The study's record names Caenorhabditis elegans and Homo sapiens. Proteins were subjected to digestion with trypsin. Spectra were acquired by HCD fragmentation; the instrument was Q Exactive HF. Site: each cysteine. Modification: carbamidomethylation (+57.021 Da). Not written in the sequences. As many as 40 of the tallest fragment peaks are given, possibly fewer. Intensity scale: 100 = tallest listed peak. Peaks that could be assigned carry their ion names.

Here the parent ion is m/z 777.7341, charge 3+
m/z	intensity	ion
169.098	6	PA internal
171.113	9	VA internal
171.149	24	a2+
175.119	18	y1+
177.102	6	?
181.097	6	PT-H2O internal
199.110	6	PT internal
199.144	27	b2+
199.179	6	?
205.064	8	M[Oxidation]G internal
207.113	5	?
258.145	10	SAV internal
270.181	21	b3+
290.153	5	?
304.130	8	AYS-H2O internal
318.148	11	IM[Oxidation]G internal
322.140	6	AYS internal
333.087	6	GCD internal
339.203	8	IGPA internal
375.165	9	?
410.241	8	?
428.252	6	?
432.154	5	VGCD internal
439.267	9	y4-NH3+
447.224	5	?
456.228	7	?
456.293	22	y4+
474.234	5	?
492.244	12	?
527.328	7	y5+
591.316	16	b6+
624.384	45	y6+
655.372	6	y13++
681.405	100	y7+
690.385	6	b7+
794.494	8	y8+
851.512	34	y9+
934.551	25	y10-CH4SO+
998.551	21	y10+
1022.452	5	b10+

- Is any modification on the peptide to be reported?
  Modified: yes (oxidation on M14).

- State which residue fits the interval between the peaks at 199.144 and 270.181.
  The step is 71.037; alanine (A) has residue mass 71.037 and matches it.

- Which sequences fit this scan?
  VVAYSAVGCDPTIM[Oxidation]GIGPAPAIR, almost certain

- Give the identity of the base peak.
  The m/z 681.405 peak is y7+, meaning the last 7 residues (GPAPAIR), charge 1+.